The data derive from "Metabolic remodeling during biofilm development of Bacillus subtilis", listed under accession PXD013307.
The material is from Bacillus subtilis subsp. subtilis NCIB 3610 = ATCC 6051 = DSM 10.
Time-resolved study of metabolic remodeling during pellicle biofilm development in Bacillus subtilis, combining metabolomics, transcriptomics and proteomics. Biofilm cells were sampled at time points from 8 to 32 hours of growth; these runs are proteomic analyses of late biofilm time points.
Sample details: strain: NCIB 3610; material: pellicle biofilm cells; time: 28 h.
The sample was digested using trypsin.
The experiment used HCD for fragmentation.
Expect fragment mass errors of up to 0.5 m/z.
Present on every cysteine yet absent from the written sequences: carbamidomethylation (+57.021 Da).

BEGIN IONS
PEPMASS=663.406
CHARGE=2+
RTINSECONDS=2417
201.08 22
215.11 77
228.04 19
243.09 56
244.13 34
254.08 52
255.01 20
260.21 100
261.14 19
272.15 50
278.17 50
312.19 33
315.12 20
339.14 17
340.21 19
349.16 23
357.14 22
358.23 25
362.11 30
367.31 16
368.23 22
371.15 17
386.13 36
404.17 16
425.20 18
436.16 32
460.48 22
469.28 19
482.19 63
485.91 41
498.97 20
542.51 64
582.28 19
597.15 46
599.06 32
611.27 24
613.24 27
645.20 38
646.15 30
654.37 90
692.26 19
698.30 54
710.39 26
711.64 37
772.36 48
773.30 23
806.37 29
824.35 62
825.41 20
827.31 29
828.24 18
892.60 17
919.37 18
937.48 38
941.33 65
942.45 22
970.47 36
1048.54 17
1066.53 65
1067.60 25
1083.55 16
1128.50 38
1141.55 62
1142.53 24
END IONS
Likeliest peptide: EILK[+70.0419]GVNLEIK (0.85) or none of these (0.15)
Mods: butyrylation on K4; Calculated mass: 1324.7966 Da; Intensity explained: 45%; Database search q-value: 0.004; Protein's organism: Bacillus subtilis; Observed mass: 1324.797 Da; Order not fixed by the main ion series: I10-K11
Peak identities: 215.11 is a2, 243.09 is b2, 260.21 is y2, 339.14 is b3-NH3, 358.23 is y6++, 371.15 is y3-H2O, 469.28 is b8++, 485.91 is y8++, 542.51 is y9++, 599.06 is y10++, 611.27 is b5, 654.37 is parent-H2O++, 692.26 is b6-H2O, 710.39 is b6, 772.36 is y7, 773.30 is y7 isotope, 806.37 is b7-H2O, 824.35 is b7, 825.41 is b7 isotope, 937.48 is b8, 970.47 is y8, 1048.54 is b9-H2O, 1066.53 is b9, 1067.60 is b9 isotope, 1083.55 is y9